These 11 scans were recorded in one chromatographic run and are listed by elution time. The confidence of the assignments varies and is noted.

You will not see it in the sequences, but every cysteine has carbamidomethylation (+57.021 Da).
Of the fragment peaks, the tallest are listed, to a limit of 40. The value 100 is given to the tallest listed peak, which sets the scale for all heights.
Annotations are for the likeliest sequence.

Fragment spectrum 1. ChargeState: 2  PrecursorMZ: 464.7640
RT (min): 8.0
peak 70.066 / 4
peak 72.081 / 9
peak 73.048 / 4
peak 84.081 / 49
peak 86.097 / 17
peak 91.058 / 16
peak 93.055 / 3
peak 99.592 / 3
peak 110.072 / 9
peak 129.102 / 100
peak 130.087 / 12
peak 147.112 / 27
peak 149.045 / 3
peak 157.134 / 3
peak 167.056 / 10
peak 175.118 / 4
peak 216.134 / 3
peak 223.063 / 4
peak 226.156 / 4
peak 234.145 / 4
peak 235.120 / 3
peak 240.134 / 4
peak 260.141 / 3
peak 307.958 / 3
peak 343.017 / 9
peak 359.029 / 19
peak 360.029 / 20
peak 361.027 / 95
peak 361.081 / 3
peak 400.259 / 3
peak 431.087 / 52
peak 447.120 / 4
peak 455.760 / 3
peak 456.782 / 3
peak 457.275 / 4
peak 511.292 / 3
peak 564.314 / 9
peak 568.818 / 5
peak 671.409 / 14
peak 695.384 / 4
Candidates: unidentified
Neutral mass: 927.513 Da

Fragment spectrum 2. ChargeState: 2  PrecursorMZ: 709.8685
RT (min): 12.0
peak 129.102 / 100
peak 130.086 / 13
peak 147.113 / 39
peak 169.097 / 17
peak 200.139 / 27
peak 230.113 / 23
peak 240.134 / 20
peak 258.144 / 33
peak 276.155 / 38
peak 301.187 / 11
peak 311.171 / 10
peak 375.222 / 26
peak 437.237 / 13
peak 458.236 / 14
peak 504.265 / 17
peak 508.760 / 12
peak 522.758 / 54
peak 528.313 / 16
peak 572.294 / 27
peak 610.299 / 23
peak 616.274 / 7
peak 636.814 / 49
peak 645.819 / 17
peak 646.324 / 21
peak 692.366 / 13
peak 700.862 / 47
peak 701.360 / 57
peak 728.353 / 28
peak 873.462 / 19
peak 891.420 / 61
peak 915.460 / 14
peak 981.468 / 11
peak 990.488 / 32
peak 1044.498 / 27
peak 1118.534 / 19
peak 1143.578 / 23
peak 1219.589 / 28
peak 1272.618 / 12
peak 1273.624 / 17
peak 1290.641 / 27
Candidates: unknown
Neutral mass: 1417.722 Da

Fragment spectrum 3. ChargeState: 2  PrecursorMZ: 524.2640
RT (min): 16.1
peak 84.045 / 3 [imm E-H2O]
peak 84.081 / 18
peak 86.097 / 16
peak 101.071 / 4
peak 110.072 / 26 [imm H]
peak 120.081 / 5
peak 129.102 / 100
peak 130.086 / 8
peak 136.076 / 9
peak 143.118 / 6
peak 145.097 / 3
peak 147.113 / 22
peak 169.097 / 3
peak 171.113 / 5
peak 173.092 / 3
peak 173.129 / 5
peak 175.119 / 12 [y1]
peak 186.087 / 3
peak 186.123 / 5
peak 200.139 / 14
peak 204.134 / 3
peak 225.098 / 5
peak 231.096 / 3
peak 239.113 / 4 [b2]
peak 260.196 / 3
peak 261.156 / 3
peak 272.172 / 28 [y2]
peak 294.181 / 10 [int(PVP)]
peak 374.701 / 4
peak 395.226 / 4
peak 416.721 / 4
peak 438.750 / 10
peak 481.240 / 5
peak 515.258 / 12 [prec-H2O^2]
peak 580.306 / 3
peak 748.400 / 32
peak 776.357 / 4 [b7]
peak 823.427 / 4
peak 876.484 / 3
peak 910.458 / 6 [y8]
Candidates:
1. HTEPVPDPR - 0.40
2. anything else - 0.60
Neutral mass: 1046.513 Da

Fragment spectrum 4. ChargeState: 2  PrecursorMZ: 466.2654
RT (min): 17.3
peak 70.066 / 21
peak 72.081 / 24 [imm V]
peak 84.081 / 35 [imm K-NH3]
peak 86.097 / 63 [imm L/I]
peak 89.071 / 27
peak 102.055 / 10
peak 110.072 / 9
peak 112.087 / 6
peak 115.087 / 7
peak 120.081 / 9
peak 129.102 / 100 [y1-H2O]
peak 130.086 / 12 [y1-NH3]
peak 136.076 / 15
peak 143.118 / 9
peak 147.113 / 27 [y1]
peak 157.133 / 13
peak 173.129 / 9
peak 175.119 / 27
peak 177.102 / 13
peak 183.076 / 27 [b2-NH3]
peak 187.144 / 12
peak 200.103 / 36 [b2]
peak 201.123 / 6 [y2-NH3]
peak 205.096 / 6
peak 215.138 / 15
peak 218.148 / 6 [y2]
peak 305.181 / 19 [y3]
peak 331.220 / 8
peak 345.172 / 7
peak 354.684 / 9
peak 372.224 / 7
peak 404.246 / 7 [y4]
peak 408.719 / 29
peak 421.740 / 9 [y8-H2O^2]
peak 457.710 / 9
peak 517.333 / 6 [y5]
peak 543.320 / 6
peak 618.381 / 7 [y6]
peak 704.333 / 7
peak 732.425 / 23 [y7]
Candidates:
1. AQNTLVSAK - 0.99
Precursor mass error: +3.0 ppm
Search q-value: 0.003
Neutral mass: 930.516 Da

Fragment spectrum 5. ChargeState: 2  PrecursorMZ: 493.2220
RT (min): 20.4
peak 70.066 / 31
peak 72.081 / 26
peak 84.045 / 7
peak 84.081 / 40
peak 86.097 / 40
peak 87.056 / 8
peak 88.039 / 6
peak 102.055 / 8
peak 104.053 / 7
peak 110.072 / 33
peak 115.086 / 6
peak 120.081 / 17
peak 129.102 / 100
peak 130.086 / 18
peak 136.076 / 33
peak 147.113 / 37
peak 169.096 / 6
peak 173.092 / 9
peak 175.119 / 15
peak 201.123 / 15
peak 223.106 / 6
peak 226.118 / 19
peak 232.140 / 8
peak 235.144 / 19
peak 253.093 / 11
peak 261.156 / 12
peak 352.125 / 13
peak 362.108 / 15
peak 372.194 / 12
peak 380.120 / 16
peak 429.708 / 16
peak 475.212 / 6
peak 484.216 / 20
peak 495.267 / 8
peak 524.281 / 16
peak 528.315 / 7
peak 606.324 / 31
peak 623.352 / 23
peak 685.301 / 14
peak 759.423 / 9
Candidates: none found
Neutral mass: 984.429 Da

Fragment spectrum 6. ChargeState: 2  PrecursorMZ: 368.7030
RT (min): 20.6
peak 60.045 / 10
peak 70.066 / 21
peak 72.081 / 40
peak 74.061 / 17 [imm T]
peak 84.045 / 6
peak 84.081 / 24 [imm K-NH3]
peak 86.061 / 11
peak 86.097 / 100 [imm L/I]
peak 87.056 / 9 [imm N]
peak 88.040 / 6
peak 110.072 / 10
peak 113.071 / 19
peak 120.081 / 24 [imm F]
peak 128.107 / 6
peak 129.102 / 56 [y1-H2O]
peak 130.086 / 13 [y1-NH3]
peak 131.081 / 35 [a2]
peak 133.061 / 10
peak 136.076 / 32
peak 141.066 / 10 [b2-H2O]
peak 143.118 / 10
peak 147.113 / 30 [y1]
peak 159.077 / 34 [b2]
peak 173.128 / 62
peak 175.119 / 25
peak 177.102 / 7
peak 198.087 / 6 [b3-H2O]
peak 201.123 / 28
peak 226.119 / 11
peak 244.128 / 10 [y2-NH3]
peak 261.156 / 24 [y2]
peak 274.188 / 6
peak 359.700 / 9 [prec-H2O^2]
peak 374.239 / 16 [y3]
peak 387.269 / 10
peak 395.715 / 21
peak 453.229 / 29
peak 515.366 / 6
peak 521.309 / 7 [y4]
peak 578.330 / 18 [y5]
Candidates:
1. GTGFINK - 0.90
Precursor mass error: -0.1 ppm
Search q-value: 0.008
Neutral mass: 735.391 Da

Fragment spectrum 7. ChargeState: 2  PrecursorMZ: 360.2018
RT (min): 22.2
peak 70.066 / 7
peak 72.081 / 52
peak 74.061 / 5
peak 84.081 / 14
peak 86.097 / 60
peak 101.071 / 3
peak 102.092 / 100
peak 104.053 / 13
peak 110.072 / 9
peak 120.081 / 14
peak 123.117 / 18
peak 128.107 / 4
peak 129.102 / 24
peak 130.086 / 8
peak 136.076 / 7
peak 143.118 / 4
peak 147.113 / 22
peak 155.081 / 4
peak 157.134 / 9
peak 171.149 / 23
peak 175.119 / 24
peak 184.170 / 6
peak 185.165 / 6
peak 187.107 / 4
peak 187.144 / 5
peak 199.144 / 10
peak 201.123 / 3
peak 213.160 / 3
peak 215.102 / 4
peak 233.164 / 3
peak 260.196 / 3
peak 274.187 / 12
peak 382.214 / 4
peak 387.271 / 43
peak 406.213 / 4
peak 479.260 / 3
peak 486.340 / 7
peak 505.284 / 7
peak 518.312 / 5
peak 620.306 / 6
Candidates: no confident match
Neutral mass: 718.389 Da

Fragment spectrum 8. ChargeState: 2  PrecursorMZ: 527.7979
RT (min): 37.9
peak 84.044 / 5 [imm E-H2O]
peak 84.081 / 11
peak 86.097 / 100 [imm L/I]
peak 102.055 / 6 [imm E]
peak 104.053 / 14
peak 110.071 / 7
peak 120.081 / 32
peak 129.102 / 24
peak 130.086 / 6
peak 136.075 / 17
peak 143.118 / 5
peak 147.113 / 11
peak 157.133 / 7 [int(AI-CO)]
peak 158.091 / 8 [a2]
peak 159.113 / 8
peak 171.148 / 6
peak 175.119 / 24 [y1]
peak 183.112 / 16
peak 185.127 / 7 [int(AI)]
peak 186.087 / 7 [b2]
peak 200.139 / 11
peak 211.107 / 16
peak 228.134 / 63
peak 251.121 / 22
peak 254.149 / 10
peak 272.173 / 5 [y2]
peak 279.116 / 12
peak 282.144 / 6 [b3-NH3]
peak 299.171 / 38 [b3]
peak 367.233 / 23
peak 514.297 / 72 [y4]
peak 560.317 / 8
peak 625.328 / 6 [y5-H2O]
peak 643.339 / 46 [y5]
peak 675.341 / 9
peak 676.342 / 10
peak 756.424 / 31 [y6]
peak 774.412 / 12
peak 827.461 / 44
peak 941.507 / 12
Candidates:
1. NAILEELPR - 0.95
Precursor mass error: -0.6 ppm
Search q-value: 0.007
Protein's organism: Homo sapiens
Neutral mass: 1053.581 Da

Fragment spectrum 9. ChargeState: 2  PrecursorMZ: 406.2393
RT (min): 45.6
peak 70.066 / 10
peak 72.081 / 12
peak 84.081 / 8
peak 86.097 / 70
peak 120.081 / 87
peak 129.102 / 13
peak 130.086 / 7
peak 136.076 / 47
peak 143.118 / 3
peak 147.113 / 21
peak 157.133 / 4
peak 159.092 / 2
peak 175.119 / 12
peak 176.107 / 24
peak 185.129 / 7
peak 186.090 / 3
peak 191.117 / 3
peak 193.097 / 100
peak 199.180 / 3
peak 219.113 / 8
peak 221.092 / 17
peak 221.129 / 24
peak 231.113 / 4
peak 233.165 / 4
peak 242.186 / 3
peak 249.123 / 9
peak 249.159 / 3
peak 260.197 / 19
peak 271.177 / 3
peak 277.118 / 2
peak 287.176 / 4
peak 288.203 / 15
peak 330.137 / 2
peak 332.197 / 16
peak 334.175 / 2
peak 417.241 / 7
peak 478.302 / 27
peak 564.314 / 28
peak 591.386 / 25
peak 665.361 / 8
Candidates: no confident match
Neutral mass: 810.464 Da

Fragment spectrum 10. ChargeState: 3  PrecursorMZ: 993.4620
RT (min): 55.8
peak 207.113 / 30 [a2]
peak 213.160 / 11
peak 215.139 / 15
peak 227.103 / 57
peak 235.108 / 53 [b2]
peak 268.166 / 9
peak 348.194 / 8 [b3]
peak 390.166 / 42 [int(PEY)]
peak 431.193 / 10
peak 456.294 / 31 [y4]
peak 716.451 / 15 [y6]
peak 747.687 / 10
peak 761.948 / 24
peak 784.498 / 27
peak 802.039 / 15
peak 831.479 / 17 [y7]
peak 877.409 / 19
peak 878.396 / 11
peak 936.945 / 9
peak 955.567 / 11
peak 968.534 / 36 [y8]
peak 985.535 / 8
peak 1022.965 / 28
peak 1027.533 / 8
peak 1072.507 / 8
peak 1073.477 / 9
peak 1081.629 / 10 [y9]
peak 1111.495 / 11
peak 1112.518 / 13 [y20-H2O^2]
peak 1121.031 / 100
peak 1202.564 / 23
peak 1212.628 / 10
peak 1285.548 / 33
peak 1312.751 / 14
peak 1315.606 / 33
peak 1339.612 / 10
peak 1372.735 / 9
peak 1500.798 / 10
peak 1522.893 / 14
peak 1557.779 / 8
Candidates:
1. AYIPEYPVGDAEDCADMIHDFLPIAR - 0.90
Precursor mass error: +0.5 ppm
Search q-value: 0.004
Neutral mass: 2977.364 Da

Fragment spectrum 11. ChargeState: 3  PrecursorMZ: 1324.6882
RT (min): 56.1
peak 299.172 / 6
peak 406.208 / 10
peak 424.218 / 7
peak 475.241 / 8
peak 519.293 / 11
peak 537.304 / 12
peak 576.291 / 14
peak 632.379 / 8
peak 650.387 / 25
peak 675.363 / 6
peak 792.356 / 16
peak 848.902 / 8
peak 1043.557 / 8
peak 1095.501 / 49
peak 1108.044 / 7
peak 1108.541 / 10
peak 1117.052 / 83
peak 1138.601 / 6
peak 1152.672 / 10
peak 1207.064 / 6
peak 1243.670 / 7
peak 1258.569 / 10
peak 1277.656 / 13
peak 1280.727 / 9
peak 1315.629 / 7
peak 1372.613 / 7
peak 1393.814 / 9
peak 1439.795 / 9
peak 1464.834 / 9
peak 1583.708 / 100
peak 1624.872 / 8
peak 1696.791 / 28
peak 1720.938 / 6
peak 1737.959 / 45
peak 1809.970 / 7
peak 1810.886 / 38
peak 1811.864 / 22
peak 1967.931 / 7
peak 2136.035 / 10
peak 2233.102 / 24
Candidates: no reliable match
Neutral mass: 3971.043 Da

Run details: The digesting enzyme was trypsin.